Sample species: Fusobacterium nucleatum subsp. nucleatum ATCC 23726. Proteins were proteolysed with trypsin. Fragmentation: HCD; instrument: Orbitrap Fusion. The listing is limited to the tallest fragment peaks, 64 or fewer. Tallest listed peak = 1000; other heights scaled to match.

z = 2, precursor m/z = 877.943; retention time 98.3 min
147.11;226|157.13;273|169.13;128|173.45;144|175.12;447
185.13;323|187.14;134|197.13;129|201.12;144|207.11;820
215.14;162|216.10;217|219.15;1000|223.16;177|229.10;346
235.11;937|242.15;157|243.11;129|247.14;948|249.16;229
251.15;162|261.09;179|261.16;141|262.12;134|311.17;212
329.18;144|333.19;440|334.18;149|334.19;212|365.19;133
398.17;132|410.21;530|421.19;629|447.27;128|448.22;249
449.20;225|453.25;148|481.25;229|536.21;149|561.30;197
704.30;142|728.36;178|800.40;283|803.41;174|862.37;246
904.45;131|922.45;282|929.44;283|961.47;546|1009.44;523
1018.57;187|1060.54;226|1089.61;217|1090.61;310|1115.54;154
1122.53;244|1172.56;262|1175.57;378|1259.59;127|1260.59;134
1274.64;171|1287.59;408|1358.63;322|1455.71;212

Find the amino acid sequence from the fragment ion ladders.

The 2+ precursor at m/z 877.943 corresponds to a neutral mass of 1753.871 Da.

y series from the C-terminal end, starting value H2O + H+ (19.018):
y1 147.11: +128.09 = K
y2 333.19: +186.08 = W
y3 448.22: +115.03 = D
y4 561.30: +113.08 = L/I
y6 803.41: +242.11 = a gap that could be E + L/I, or N + Q
y7 904.45: +101.04 = T
y8 961.47: +57.02 = G
y9 1060.54: +99.07 = V
y10 1175.57: +115.03 = D
y11 1274.64: +99.07 = V
End of the y ladder to MH+: 480.24 = a gap that this step does not resolve

b series, N-terminal residue first, counted from a proton (1.007):
b2 247.14: +246.13 = a gap that could be F + V
b3 410.21: +163.07 = Y
b4 481.25: +71.04 = A

So far the sequence reads <246.13>YAVDVGT<242.11>LDWK, with masses in place of the unread parts. L stands for leucine or isoleucine, which have the same mass.

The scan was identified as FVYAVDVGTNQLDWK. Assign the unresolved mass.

Gap 246.13 -> FV (246.137)
Gap 242.11 -> NQ (242.102)
Calculated mass 1753.868 Da; observed 1753.871 Da.

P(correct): 99%
Ions assigned:
mz,ion
147.11,y1
219.15,a2
247.14,b2
333.19,y2
334.18,int(VYA)
410.21,b3
448.22,y3
449.20,int(YAVD)
453.25,a4
481.25,b4
561.30,y4
803.41,y6
904.45,y7
961.47,y8
1060.54,y9
1175.57,y10
1274.64,y11